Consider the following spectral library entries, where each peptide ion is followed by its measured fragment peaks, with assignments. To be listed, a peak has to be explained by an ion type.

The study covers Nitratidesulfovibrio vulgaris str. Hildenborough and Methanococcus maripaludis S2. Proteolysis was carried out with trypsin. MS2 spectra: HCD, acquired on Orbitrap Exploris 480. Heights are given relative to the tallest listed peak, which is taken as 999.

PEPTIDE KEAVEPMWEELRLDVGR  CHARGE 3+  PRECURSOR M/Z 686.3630
101.108 59 a1
175.120 127 y1
240.135 194 b2-H2O
241.116 50 b2-NH3
258.145 72 b2
300.156 42 int(EAV)
329.183 62 b3
331.210 359 y3
414.758 80 y7++
479.280 56 y8++
557.297 88 b5
680.358 68 precursor-H2O+++
680.685 231 precursor-NH3+++
742.372 58 y12-NH3++
750.887 887 y12++
815.408 433 y13++
863.938 62 b14++
864.946 348 y14++
900.464 999 y15++
955.982 111 y16-H2O++
964.984 814 y16++
Confidence: fairly confident, 90%

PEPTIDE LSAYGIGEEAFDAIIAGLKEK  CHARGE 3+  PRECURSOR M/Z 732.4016
120.081 157 imm F
129.103 197 y1-H2O
136.076 424 imm Y
143.119 159 int(GI-CO)
159.077 112 int(SA)
171.113 65 int(GI)
173.129 381 a2
183.114 570 b2-H2O
187.072 225 int(GE)
201.124 404 b2
207.114 256 int(AY-CO)
221.093 66 int(YG)
235.109 117 int(AY)
254.151 848 b3-H2O
258.145 90 y2-H2O
272.162 220 b3
276.157 109 y2
292.131 200 int(AYG)
316.115 169 int(GEE)
322.142 73 int(SAY)
379.163 210 int(SAYG)
387.153 138 int(GEEA)
404.252 243 y3
464.253 147 a5
474.237 148 b5-H2O
492.248 215 b5
517.340 84 y4
574.359 531 y5
577.339 89 a6
605.332 93 b6
638.375 85 y12++
645.397 820 y6
702.893 164 y13++
758.482 843 y7
767.416 105 y14++
786.921 75 y15-H2O++
795.927 999 y15++
852.469 253 y16++
871.568 338 y8
880.982 867 y17++
942.603 415 y9
962.512 465 y18++
998.032 225 y19++
1041.550 212 y20++
1057.631 568 y10
1204.700 503 y11
1275.735 368 y12
1404.782 232 y13
1590.842 222 y15
Confidence: fairly confident, 90%

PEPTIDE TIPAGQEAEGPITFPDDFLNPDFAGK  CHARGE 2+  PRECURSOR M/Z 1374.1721
129.102 48 y1-H2O
169.098 68 int(PA)
187.145 92 a2
204.135 94 y2
215.140 71 b2
226.120 49 int(PAG)
275.173 154 y3
354.179 255 int(PAGQ)
360.157 43 int(FPD)
422.242 186 y4
431.196 52 int(PDFA)
483.221 348 int(PAGQE)
554.260 258 int(PAGQEA)
616.313 47 y6-H2O
634.322 999 y6
679.342 95 b7-H2O
697.354 45 b7
702.311 58 int(PDDFLN)
748.365 341 y7
768.386 52 b8
861.449 115 y8
879.424 107 b9-H2O
897.435 91 b9
936.441 59 b10-H2O
954.453 82 b10
1008.517 142 y9
1033.501 80 b11-H2O
1051.508 134 b11
1123.547 107 y10
1164.599 49 b12
1258.596 150 y24-NH3++
1267.107 474 y24++
1267.608 999 y24++ isotope
1335.627 728 y12
1394.703 49 b14-H2O
1412.707 45 b14
1482.701 222 y13
1583.742 187 y14
1793.889 120 y16
1850.904 136 y17
Confidence: confident, 99%